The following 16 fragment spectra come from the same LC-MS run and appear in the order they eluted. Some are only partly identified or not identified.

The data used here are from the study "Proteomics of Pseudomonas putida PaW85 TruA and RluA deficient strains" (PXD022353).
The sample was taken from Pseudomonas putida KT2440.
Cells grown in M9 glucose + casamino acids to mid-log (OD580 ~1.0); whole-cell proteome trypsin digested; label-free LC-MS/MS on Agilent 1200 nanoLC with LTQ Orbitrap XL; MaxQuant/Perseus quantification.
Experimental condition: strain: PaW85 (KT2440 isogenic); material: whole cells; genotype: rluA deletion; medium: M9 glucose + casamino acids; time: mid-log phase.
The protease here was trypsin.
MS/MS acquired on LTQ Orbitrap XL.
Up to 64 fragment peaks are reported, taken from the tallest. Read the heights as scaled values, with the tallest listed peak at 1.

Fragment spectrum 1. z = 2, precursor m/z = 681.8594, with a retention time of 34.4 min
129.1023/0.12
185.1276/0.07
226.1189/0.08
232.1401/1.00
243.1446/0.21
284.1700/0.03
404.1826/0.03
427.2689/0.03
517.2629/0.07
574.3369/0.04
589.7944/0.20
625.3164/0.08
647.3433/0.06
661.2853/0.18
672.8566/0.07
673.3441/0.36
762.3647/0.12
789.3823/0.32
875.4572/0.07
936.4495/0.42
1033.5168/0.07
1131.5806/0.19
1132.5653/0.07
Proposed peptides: {"LANKFKQEGN[Deamidated]GR": 0.99}
Theoretical neutral mass: 1361.7052 Da
Error: -0.7 ppm
Share of listed intensity explained: 82%
Order not shown by the fragments: N3-K4, Q7-E8, G9-N10, G11-R12
Ion assignments: 185.1276 = b2; 232.1401 = y2; 243.1446 = NK internal; 404.1826 = y4; 427.2689 = b4; 574.3369 = b5; 589.7944 = y10++; 625.3164 = y11++; 661.2853 = y6; 672.8566 = precursor-H2O++; 673.3441 = precursor-NH3++; 789.3823 = y7; 936.4495 = y8; 1131.5806 = b10

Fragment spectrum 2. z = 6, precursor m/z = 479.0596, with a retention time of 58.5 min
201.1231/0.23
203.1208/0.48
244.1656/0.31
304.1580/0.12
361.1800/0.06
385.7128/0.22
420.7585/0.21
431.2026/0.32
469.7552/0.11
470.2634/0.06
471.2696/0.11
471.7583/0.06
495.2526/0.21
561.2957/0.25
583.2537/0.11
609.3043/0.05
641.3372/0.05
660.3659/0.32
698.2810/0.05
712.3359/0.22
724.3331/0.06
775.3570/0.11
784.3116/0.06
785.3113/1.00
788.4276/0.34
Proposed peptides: {"SLMVSADNAHGVHPNYADKHDGNHGPK selected as M+1": 0.85}
Theoretical neutral mass: 2867.3158 Da
Share of listed intensity explained: 25%
Order not shown by the fragments: S1-L2, M3-H13, P14-D18, G22-G25, P26-K27
Ion assignments: 201.1231 = b2; 244.1656 = y2; 431.2026 = y8++; 495.2526 = y9++; 609.3043 = y6; 724.3331 = y7; 775.3570 = y14++

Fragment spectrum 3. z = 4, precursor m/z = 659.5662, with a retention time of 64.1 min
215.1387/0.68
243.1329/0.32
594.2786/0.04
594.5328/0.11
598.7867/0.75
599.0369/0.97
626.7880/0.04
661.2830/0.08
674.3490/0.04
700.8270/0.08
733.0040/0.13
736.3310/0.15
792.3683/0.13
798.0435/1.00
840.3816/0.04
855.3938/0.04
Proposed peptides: {"IEPVEHHLAHASSAYHC[Carbamidomethyl]SGFKEK selected as M+1": 0.60}
Ion assignments: 215.1387 = a2; 243.1329 = b2; 598.7867 = y21++++; 599.0369 = y21++++ isotope; 736.3310 = y13++; 798.0435 = y21+++; 840.3816 = y15++; 855.3938 = y7

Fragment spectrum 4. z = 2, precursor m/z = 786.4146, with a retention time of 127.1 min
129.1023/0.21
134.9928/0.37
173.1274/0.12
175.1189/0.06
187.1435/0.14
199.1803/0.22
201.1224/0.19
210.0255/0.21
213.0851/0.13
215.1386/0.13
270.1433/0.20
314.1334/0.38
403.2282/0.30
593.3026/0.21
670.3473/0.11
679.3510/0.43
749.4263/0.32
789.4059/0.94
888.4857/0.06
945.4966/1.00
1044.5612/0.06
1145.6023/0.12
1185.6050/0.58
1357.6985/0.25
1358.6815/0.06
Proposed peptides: {"ITPDTVGVGLTN[Deamidated]EVR": 0.98}
Theoretical neutral mass: 1570.8203 Da
Error: -3.6 ppm
Share of listed intensity explained: 65%
Order not shown by the fragments: I1-T2, P3-D4, G9-N12, E13-V14
Ion assignments: 173.1274 = TV-CO internal; 175.1189 = y1; 187.1435 = a2; 201.1224 = TV internal; 213.0851 = PD internal; 215.1386 = b2; 314.1334 = TPD internal; 403.2282 = y3; 670.3473 = y13-H2O++; 679.3510 = y13++; 789.4059 = y7; 888.4857 = y8; 945.4966 = y9; 1044.5612 = y10; 1145.6023 = y11; 1357.6985 = y13

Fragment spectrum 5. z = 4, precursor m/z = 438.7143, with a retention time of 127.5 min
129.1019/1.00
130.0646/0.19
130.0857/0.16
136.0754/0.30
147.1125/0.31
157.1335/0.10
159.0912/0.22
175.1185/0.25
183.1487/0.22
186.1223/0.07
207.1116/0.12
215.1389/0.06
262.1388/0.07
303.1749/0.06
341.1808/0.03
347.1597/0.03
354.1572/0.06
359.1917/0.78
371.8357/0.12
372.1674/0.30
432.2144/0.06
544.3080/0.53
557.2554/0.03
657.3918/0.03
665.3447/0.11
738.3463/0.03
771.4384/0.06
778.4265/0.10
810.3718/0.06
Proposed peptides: {"MSFHYWQNIGKPDK selected as M+1": 0.90}
Theoretical neutral mass: 1749.8297 Da
Share of listed intensity explained: 72%
Order not shown by the fragments: M1-Q7, G10-K11
Ion assignments: 129.1019 = y1-H2O; 130.0857 = y1-NH3; 136.0754 = Imm-Y; 147.1125 = y1; 159.0912 = Imm-W; 186.1223 = GK internal; 262.1388 = y2; 341.1808 = y3-H2O; 354.1572 = SFH-H2O internal; 359.1917 = y3; 372.1674 = SFH internal; 544.3080 = y5; 657.3918 = y6; 771.4384 = y7

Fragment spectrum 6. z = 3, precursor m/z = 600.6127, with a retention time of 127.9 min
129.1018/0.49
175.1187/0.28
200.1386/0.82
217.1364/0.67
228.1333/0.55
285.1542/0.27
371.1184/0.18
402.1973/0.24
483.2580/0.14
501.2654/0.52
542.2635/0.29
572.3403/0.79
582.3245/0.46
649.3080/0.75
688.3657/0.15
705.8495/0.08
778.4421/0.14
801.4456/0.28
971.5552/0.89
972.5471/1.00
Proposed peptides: {"EGSDLVDFSERYPER selected as M+1": 0.90}
Theoretical neutral mass: 1797.8170 Da
Share of listed intensity explained: 18%
Order not shown by the fragments: E1-D4, V6-D7, F8-E14
Ion assignments: 175.1187 = y1; 371.1184 = b4-H2O; 542.2635 = y8++; 649.3080 = y10++; 705.8495 = y11++

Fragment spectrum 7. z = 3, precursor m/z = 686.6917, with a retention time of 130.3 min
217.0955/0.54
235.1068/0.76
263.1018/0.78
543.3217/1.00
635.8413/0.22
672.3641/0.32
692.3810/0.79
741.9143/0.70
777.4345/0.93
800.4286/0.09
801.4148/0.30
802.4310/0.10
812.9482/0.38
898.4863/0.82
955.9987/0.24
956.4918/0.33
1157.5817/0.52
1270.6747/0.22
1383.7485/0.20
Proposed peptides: {"FDGNAAVLLN[Deamidated]NKQEPIGTR": 0.45, "FDGNAAVLLNN[Deamidated]KQEPIGTR": 0.35, "FDGNAAVLLNNKQ[Deamidated]EPIGTR": 0.20}
Positional isomers that this scan does not fully resolve.
Ion assignments (top candidate): 235.1068 = a2; 263.1018 = b2; 543.3217 = y5; 635.8413 = y11++; 672.3641 = y6; 692.3810 = y12++; 741.9143 = y13++; 777.4345 = y14++; 800.4286 = y7; 812.9482 = y15++; 898.4863 = y17++; 955.9987 = y18++; 956.4918 = y18++ isotope; 1157.5817 = y10; 1270.6747 = y11; 1383.7485 = y12

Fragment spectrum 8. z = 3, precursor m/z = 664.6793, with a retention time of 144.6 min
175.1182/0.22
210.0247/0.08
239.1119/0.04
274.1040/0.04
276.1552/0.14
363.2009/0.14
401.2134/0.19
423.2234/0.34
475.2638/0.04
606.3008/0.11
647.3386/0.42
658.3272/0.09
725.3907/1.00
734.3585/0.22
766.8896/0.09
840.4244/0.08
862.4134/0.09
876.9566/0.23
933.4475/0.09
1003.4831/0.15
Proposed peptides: {"DGTLLSKETLAQQMNSVR selected as M+1": 0.90}
Theoretical neutral mass: 1990.0153 Da
Share of listed intensity explained: 21%
Order not shown by the fragments: D1-T3, L4-L10, N15-V17
Ion assignments: 175.1182 = y1; 274.1040 = b3; 475.2638 = y4; 606.3008 = y5; 734.3585 = y6; 862.4134 = y7; 933.4475 = y8

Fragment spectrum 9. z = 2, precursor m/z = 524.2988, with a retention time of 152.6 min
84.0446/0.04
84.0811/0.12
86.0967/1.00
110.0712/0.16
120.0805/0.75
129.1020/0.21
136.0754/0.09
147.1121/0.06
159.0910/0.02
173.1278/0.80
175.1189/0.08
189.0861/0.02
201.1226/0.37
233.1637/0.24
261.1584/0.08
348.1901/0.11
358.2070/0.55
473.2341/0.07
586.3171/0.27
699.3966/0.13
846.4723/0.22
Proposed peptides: {"SLFIIDPNK selected as M+1": 0.99}
Theoretical neutral mass: 1045.5808 Da
Share of listed intensity explained: 92%
Order not shown by the fragments: S1-L2, P7-N8
Ion assignments: 84.0811 = Imm-K-NH3; 86.0967 = Imm-L/I; 120.0805 = Imm-F; 129.1020 = y1-H2O; 147.1121 = y1; 173.1278 = a2; 201.1226 = b2; 233.1637 = LF-CO internal; 261.1584 = LF internal; 348.1901 = b3; 358.2070 = y3; 473.2341 = y4; 586.3171 = y5; 699.3966 = y6; 846.4723 = y7

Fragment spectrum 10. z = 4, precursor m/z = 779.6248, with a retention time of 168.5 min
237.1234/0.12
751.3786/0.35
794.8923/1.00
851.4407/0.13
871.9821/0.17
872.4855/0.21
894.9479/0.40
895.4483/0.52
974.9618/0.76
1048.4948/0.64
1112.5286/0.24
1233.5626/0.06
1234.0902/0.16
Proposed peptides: {"GNITYVNQQFC[Carbamidomethyl]SISGYSREELLGANHR selected as M+2": 0.60, "GN[Deamidated]ITYVNQQFC[Carbamidomethyl]SISGYSREELLGANHR selected as M+1": 0.20, "GNITYVN[Deamidated]QQFC[Carbamidomethyl]SISGYSREELLGANHR selected as M+1": 0.05}
Deamidation and a 13C precursor both add about 1 Da.
Ion assignments (top candidate): 751.3786 = y13++; 794.8923 = y14++; 851.4407 = y15++; 894.9479 = y16++; 895.4483 = y16++ isotope; 974.9618 = y17++; 1048.4948 = y18++; 1112.5286 = y19++; 1233.5626 = y21++

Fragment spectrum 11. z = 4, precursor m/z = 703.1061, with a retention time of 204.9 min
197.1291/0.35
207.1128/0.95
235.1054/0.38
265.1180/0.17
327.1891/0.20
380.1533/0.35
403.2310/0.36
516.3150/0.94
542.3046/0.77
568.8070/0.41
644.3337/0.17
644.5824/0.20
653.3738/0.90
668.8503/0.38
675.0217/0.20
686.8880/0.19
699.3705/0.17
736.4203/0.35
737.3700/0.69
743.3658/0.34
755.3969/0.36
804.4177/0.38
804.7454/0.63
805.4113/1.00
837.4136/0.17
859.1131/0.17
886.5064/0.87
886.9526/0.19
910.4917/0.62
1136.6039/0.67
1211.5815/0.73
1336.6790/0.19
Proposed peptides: {"FSYFLEHIVAQ[Deamidated]HAEGPSLEHLLDR": 0.55, "FSYFLEHIVAQHAEGPSLEHLLDR selected as M+1": 0.30}
Deamidation and a 13C precursor both add about 1 Da.
Ion assignments (top candidate): 207.1128 = a2; 235.1054 = b2; 327.1891 = y5++; 380.1533 = b3-H2O; 403.2310 = y3; 516.3150 = y4; 568.8070 = y10++; 644.5824 = y22++++; 653.3738 = y5; 668.8503 = y12++; 675.0217 = y18+++; 737.3700 = b12++; 804.7454 = y21+++; 837.4136 = b14++; 859.1131 = y22+++; 886.9526 = y16++; 1136.6039 = y10; 1336.6790 = b11

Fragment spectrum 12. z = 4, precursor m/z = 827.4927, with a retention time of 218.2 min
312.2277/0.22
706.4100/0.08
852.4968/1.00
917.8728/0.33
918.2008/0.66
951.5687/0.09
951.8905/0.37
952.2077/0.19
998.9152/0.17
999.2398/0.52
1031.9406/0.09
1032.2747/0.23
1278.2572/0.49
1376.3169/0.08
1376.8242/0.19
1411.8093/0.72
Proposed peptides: {"LVVAATPVPHAEILELIKPTLAKEGVDLQIK selected as M+1": 0.60}
Ion assignments: 312.2277 = b3; 706.4100 = b14++; 852.4968 = y23+++; 917.8728 = y25+++; 918.2008 = y25+++ isotope; 951.5687 = y26+++; 998.9152 = y28+++; 1031.9406 = y29+++; 1032.2747 = y29+++ isotope; 1278.2572 = y23++; 1376.3169 = y25++; 1376.8242 = y25++ isotope; 1411.8093 = b14

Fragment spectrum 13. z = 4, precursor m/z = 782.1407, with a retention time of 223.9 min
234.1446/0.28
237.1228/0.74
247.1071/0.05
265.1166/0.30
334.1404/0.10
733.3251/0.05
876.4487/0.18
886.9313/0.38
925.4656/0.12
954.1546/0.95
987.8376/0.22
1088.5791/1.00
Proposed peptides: {"YTSFMDALRDANALMAHKPLSIETVDSK selected as M+1": 0.55}
Ion assignments: 234.1446 = y2; 237.1228 = a2; 247.1071 = b2-H2O; 265.1166 = b2; 334.1404 = b3-H2O; 954.1546 = y26+++; 987.8376 = y27+++; 1088.5791 = y10

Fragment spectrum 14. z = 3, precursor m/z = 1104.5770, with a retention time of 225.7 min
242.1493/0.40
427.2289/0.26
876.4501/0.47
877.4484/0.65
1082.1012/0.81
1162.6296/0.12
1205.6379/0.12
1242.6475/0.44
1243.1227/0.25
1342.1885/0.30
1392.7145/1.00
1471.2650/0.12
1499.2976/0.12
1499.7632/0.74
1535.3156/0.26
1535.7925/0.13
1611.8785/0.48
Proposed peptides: {"AAVAGGVTSLC[Carbamidomethyl]C[Carbamidomethyl]PPQTKPVLDTSAVAELILDR selected as M+2": 0.60}
Ion assignments: 242.1493 = b3; 427.2289 = b6; 1082.1012 = y20++; 1342.1885 = y24++; 1392.7145 = y25++; 1611.8785 = y15

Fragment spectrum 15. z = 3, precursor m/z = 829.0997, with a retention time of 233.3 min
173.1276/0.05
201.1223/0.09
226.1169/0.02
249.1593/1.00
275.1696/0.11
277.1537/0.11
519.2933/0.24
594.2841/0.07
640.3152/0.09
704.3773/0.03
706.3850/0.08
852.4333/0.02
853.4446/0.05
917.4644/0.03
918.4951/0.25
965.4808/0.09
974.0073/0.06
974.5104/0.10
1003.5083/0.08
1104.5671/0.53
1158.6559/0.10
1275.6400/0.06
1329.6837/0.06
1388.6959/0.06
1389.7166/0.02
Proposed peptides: {"YIGGFGAIHWLDHVTLANPFAGK selected as M+1": 0.90}
Theoretical neutral mass: 2483.2750 Da
Share of listed intensity explained: 78%
Order not shown by the fragments: Y1-I2, G3-F5, G6-I8, H9-V14, T15-L16, A17-N18, P19-F20, A21-K23
Ion assignments: 173.1276 = VT-CO internal; 201.1223 = VT internal; 249.1593 = a2; 275.1696 = y3; 277.1537 = b2; 519.2933 = y5; 704.3773 = y7; 853.4446 = y15++; 917.4644 = b17-H2O++; 918.4951 = y9; 974.0073 = y18++; 974.5104 = b18-H2O++; 1104.5671 = y21++

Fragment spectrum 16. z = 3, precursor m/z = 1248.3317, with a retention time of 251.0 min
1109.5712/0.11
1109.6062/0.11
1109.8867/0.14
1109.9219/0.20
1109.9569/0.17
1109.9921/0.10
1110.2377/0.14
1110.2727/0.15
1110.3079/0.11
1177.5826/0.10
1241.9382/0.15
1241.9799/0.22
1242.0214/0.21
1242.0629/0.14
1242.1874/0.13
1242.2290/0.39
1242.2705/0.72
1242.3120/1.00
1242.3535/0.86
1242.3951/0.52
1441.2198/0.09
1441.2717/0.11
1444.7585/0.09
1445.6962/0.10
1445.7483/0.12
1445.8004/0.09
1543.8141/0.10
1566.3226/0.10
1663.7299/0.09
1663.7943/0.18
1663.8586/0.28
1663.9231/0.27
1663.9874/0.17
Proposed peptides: {"QMGVPVHINIEEIRKPELDAMLVAQSVAQQLER selected as M+1": 0.25}
Ion assignments: 1241.9799 = precursor-H2O+++; 1242.3120 = precursor-NH3+++; 1441.2717 = b26-H2O++; 1543.8141 = y14; 1663.9231 = y29++